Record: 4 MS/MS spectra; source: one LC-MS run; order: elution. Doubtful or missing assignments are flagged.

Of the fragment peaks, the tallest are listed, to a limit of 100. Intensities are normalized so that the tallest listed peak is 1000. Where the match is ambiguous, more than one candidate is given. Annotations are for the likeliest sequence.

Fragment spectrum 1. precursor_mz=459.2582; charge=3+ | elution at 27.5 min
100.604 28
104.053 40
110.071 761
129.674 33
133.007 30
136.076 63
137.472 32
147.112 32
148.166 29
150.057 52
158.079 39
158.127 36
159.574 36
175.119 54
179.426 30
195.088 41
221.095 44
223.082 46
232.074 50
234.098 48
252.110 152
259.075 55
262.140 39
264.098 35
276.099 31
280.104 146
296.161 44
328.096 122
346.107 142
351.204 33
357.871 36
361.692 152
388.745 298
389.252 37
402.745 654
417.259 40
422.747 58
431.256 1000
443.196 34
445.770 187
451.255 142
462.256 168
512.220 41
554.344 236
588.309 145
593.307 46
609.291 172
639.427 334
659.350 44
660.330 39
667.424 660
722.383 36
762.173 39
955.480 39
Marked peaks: no assignments
Proposed peptide: no reliable match

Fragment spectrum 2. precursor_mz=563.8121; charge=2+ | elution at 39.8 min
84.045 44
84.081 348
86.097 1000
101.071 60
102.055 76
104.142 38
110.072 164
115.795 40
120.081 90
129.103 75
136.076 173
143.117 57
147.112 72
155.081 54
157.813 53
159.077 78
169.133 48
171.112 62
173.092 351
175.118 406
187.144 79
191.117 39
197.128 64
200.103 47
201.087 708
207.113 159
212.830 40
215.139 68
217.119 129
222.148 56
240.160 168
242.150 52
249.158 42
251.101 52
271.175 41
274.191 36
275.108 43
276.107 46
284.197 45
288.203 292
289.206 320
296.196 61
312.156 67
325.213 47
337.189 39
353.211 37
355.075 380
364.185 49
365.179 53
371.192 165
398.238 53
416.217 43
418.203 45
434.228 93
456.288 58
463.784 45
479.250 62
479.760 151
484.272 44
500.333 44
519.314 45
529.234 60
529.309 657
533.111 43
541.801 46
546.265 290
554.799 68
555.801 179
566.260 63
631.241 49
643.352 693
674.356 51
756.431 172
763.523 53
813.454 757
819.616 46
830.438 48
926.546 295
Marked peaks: no assignments
Proposed peptide: no confident match

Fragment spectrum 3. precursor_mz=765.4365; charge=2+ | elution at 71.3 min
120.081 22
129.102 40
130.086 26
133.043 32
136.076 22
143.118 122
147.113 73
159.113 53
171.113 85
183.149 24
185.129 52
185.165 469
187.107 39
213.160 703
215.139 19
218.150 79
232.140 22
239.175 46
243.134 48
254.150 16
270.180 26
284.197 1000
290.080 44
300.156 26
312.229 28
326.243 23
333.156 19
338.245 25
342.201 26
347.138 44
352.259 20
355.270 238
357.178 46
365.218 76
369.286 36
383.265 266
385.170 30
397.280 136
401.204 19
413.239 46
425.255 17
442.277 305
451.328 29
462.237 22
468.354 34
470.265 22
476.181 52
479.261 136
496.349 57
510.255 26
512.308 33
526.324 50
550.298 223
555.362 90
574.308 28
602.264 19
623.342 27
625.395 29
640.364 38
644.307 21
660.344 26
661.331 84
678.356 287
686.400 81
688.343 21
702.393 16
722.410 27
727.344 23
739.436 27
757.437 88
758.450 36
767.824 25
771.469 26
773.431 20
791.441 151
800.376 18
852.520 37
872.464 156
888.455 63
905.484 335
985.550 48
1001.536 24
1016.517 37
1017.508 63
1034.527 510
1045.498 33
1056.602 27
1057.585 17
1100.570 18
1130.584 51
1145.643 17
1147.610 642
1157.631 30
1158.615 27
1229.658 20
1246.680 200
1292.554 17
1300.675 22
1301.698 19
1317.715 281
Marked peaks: 147.11 = y1 +K | 218.15 = y2 +A | 365.22 = y3 +F | 479.26 = y4 +N | 550.30 = y5 +A | 678.36 = y6 +Q | 791.44 = y7 +I | 905.48 = y8 +N | 1034.53 = y9 +E | 1147.61 = y10 +L | 574.31 = y10++ | 1246.68 = y11 +V | 1317.72 = y12 +A | 213.16 = b2 +VL | 284.20 = b3 +A | 383.27 = b4 +V | 496.35 = b5 +L | 625.40 = b6 +E | 739.44 = b7 +N | 852.52 = b8 +I | 129.10 = y1-H2O | 130.09 = y1-NH3 | 462.24 = y4-NH3 | 661.33 = y6-NH3 | 888.46 = y8-NH3 | 1016.52 = y9-H2O | 1017.51 = y9-NH3 | 1130.58 = y10-NH3 | 1229.66 = y11-NH3 | 722.41 = b7-NH3 | 185.17 = a2 | 355.27 = a4 | 468.35 = a5 | 143.12 = int(AV-CO) | 171.11 = int(AV) | 185.13 = int(LA) | 215.14 = int(LE-CO) | 243.13 = int(LE) | 333.16 = int(ANF) | 342.20 = int(VLE) | 357.18 = int(LEN) | 397.28 = int(LAVL) | 413.24 = int(AVLE) | 120.08 = Imm-F
Proposed peptide: VLAVLENIQANFAK
Confidence in the match: 90%
Share of listed intensity explained: 76%

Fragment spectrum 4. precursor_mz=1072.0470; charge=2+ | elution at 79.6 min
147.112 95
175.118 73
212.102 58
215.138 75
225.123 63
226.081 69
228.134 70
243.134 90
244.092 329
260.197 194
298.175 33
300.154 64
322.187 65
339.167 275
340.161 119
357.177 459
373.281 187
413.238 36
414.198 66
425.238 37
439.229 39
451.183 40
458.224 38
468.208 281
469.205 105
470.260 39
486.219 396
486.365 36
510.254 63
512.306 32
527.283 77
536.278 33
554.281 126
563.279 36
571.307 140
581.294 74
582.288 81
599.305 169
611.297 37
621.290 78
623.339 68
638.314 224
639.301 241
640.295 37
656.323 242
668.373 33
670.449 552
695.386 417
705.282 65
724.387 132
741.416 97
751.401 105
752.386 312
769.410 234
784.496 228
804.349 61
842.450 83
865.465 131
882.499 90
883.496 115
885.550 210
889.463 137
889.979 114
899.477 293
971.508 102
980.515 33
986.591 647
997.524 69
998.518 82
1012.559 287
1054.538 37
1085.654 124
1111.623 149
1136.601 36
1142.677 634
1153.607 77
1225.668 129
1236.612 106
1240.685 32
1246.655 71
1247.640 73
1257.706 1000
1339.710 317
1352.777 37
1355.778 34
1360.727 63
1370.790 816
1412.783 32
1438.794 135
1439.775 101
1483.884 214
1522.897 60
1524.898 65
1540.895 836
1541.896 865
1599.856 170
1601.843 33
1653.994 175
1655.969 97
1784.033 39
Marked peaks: no assignments
Proposed peptide: none found

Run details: The sample material stems from Synechocystis sp. PCC 6803 substr. GT-S. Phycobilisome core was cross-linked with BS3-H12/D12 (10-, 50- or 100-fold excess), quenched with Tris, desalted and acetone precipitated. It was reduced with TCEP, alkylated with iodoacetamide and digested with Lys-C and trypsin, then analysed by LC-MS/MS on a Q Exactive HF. Experimental condition: treatment: BS3 chemical cross-linking. Digested with trypsin. Acquisition instrument: Q Exactive HF.